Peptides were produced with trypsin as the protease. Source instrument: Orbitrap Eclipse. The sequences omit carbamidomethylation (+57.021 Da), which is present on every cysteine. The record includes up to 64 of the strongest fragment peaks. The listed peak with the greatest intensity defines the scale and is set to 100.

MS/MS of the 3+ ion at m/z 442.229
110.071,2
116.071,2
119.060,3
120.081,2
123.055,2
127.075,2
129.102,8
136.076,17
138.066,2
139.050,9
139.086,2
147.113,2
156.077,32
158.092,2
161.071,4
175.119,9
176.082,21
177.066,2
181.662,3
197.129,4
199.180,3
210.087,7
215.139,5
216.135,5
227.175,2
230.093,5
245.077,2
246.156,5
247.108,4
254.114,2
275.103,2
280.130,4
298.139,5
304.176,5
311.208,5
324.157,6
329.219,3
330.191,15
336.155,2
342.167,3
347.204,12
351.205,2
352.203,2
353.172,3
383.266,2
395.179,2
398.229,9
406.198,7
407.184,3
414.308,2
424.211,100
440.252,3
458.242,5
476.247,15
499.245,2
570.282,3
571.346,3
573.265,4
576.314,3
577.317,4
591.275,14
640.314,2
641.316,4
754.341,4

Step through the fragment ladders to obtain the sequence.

The uncharged mass of the precursor at m/z 442.229 (3+) is 1323.665 Da.

y ions in order from the C-terminus, measured from water plus a proton (19.018):
y1 175.119: +156.101 = R
y2 246.156: +71.037 = A
y3 347.204: +101.048 = T
y4 476.247: +129.043 = E
y5 591.275: +115.028 = D
y6 754.341: +163.066 = Y
Difference between MH+ and the last y ion: 570.33 = a gap (residues unknown)

b ions, from the N-terminus, starting at a proton (1.007):
b2 216.135: +215.128 = a gap (could be K + S, in either order)
b3 329.219: +113.084 = L/I
b5 571.346: +242.127 = a gap (could be E + L/I, or K + N, in either order)

So far the sequence reads [gap 215.128]L[gap 242.127]YDETAR, with masses in place of the unread parts. Any L could be I.

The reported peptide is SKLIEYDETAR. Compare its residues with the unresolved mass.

- SK: calculated 215.127, observed 215.128
- IE: calculated 242.127, observed 242.127
The whole peptide comes to 1323.667 Da, against 1323.665 measured.

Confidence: near certain
Annotation:
136.076: imm(Y)
158.092: y1-NH3
175.119: y1
216.135: b2
246.156: y2
311.208: b3-H2O
329.219: b3
347.204: y3
406.198: int. IEY
476.247: y4
571.346: b5
573.265: y5-H2O
591.275: y5
754.341: y6